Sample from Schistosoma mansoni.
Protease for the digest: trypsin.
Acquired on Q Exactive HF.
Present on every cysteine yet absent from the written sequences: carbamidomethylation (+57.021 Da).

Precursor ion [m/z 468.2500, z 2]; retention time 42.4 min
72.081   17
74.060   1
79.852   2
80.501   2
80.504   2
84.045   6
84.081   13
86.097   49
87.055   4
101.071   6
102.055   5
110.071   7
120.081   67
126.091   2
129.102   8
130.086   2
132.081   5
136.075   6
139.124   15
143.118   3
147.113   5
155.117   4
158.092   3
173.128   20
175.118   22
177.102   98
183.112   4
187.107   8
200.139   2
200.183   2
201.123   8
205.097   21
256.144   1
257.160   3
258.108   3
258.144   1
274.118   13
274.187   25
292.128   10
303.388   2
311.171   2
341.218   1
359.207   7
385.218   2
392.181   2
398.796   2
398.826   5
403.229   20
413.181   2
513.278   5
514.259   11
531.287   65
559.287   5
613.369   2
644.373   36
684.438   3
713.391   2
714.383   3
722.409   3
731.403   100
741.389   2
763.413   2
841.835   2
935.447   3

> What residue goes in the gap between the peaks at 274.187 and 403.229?
Observed 129.042, residue mass 129.043, matched to glutamate (E).

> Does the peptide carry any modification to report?
None to report.

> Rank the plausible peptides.
GFSLQEVR
Assignment confidence: high, 99%

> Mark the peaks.
* 175.118 = y1+
* 274.187 = y2+
* 403.229 = y3+
* 531.287 = y4+
* 644.373 = y5+
* 731.403 = y6+
* 205.097 = b2+
* 292.128 = b3+
* 158.092 = y1-NH3+
* 257.160 = y2-NH3+
* 385.218 = y3-H2O+
* 513.278 = y4-H2O+
* 514.259 = y4-NH3+
* 713.391 = y6-H2O+
* 274.118 = b3-H2O+
* 177.102 = a2+
* 173.128 = int SL-CO
* 183.112 = int SL-H2O
* 201.123 = int SL
* 258.108 = int QE
* 72.081 = Imm-V
* 84.045 = Imm-E-H2O
* 86.097 = Imm-L/I
* 101.071 = Imm-Q
* 102.055 = Imm-E
* 120.081 = Imm-F

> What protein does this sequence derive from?
Large ribosomal subunit protein eL13 (RPL13, Q95043), residues 74 to 81 (other genes whose proteins hold it: 2).

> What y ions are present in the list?
y1, y2, y3, y4, y5 and y6.

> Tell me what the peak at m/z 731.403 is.
m/z: 731.403 | Ion: y6+ | Description: the last 6 residues (SLQEVR), charge 1+